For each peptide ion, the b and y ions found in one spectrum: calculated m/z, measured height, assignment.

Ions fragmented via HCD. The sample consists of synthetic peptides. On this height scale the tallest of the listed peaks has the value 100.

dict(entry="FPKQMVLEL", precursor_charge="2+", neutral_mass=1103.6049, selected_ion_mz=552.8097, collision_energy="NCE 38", data=[(132.102, 100, "y1"), (245.128, 17, "b2"), (366.199, 9, "b6++"), (373.223, 13, "b3"), (487.262, 12, "b8++"), (501.282, 20, "b4"), (632.323, 46, "b5"), (731.391, 66, "b6"), (732.396, 34, "y6"), (844.475, 24, "b7"), (860.491, 13, "y7")])

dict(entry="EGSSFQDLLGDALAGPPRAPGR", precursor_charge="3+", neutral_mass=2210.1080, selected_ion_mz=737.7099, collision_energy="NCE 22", data=[(175.119, 2, "y1"), (187.071, 2, "b2"), (274.103, 4, "b3"), (361.135, 3, "b4"), (375.722, 8, "y7++"), (404.233, 13, "y8++"), (439.751, 10, "y9++"), (496.293, 6, "y10++"), (508.204, 6, "b5"), (531.812, 8, "y11++"), (589.325, 10, "y12++"), (617.836, 100, "y13++"), (674.378, 63, "y14++"), (730.920, 31, "y15++"), (751.289, 3, "b7"), (788.434, 55, "y16++"), (852.463, 48, "y17++"), (864.373, 3, "b8"), (925.997, 17, "y18++"), (969.513, 9, "y19++"), (977.457, 6, "b9"), (1013.029, 3, "y20++")])

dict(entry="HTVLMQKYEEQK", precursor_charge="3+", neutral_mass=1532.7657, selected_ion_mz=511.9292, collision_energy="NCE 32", data=[(147.113, 28, "y1"), (239.114, 55, "b2"), (275.171, 26, "y2"), (291.657, 1, "b5++"), (338.182, 29, "b3"), (348.664, 4, "y5++"), (404.214, 17, "y3"), (412.711, 12, "y6++"), (419.734, 1, "b7++"), (451.266, 84, "b4"), (476.740, 3, "y7++"), (501.265, 5, "b8++"), (533.257, 34, "y4"), (542.261, 11, "y8++"), (565.787, 8, "b9++"), (582.307, 45, "b5"), (598.803, 14, "y9++"), (630.308, 11, "b10++"), (648.337, 12, "y10++"), (694.337, 6, "b11++"), (696.320, 100, "y5"), (698.861, 22, "y11++"), (710.365, 30, "b6"), (824.415, 40, "y6"), (838.460, 5, "b7"), (952.473, 10, "y7"), (1083.514, 10, "y8"), (1196.598, 7, "y9"), (1259.609, 1, "b10")])

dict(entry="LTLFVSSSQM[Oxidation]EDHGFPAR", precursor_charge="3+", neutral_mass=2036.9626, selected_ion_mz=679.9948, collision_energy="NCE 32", data=[(175.119, 20, "y1"), (215.139, 39, "b2"), (246.156, 3, "y2"), (328.223, 6, "b3"), (343.209, 48, "y3"), (490.277, 6, "y4"), (538.235, 5, "y9++"), (547.299, 29, "y5"), (602.264, 12, "y10++"), (645.780, 23, "y11++"), (684.358, 32, "y6"), (689.296, 29, "y12++"), (732.812, 100, "y13++"), (782.346, 65, "y14++"), (799.385, 13, "y7"), (855.881, 38, "y15++"), (912.423, 6, "y16++"), (928.427, 17, "y8"), (932.433, 5, "b17++"), (962.947, 4, "y17++"), (1075.463, 11, "y9"), (1203.521, 4, "y10"), (1290.553, 4, "y11"), (1464.617, 5, "y13")])

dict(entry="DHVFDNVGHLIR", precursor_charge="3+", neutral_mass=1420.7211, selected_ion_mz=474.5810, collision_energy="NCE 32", data=[(175.119, 18, "y1"), (253.093, 99, "b2"), (269.677, 26, "y4++"), (288.203, 17, "y2"), (298.187, 17, "y5++"), (307.632, 1, "b5++"), (347.722, 6, "y6++"), (352.162, 37, "b3"), (364.654, 2, "b6++"), (401.287, 35, "y3"), (404.743, 8, "y7++"), (462.257, 9, "y8++"), (499.230, 8, "b4"), (511.228, 4, "b9++"), (535.791, 30, "y9++"), (538.346, 34, "y4"), (585.325, 15, "y10++"), (595.367, 100, "y5"), (614.257, 20, "b5"), (694.436, 12, "y6"), (728.300, 34, "b6"), (808.479, 11, "y7"), (827.368, 2, "b7"), (884.390, 6, "b8"), (923.506, 19, "y8"), (1070.574, 6, "y9")])